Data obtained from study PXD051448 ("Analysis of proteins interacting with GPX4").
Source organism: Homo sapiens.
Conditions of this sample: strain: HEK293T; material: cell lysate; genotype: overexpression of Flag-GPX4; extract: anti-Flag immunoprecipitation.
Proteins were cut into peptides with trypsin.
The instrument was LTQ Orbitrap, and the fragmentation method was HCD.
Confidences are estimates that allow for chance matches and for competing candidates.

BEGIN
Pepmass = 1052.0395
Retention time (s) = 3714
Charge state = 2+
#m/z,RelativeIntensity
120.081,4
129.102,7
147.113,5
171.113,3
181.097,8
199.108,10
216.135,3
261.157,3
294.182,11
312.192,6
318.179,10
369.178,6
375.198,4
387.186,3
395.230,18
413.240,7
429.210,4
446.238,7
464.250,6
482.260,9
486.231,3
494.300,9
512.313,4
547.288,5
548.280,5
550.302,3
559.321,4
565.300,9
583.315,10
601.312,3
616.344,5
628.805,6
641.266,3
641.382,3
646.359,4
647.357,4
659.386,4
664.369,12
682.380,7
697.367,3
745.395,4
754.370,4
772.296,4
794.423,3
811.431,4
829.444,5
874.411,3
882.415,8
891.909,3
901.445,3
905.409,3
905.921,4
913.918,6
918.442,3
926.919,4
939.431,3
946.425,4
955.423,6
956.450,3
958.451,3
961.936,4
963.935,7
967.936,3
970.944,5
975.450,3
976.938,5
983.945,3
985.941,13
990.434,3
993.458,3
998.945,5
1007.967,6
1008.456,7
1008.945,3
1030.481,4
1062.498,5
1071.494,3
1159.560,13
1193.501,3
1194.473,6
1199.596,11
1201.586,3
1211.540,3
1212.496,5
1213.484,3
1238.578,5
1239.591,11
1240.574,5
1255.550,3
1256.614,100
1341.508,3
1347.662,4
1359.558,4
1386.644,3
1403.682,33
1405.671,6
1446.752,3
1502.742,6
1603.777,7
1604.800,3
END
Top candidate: STPTLTVFPPSTEE[Carbamidomethyl]LQGNK
How sure: toss-up, 60%
Also possible: STPTLTVFPPSTE[Carbamidomethyl]ELQGNK [long shot, 15%]; another sequence or form [long shot, 25%]
These differ only in where the modification sits.
Peaks accounted for for the first candidate:
m/z 120.081: imm(F)
m/z 129.102: y1-H2O
m/z 147.113: y1
m/z 171.113: int TP-CO
m/z 181.097: int TP-H2O
m/z 199.108: int TP
m/z 261.157: y2
m/z 294.182: int PTL-H2O
m/z 312.192: int PTL
m/z 318.179: y3
m/z 369.178: b4-H2O
m/z 387.186: b4
m/z 413.240: int TPTL
m/z 429.210: y4-NH3
m/z 446.238: y4
m/z 482.260: b5-H2O
m/z 559.321: y5
m/z 583.315: b6-H2O
m/z 601.312: b6
m/z 628.805: y11++
m/z 682.380: b7-H2O
m/z 745.395: y6
m/z 829.444: b8-H2O
m/z 874.411: y7
m/z 958.451: y8-NH3
m/z 1062.498: y9
m/z 1159.560: y10
m/z 1238.578: y11-H2O
m/z 1239.591: y11-NH3
m/z 1256.614: y11
m/z 1386.644: y12-NH3
m/z 1403.682: y12
m/z 1502.742: y13
m/z 1603.777: y14